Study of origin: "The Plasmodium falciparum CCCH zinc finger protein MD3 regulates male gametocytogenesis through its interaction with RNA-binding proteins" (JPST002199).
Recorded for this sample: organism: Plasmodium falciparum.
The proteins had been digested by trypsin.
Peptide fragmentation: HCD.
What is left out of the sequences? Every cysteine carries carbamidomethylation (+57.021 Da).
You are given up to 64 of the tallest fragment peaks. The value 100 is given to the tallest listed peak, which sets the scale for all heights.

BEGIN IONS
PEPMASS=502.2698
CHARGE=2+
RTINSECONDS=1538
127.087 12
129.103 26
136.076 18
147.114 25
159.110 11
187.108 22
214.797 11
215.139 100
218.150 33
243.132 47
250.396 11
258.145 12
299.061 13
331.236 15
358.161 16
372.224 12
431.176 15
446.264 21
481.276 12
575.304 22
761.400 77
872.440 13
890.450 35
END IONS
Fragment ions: y1 +K at 147.114; y2 +A at 218.150; y3 +L at 331.236; y4 +D at 446.264; y5 +E at 575.304; y7 +SV at 761.400; y8 +E at 890.450; b2 +IE at 243.132; y1-H2O at 129.103; y8-H2O at 872.440; a2 at 215.139; int. SV at 187.108; int. EDL at 358.161; int. SVED at 431.176
Call: IESVEDLAK
Match probability: 0.99
Modifications: none; Share of listed intensity explained: 81%; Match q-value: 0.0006; Residues whose order the peaks leave open: S3-V4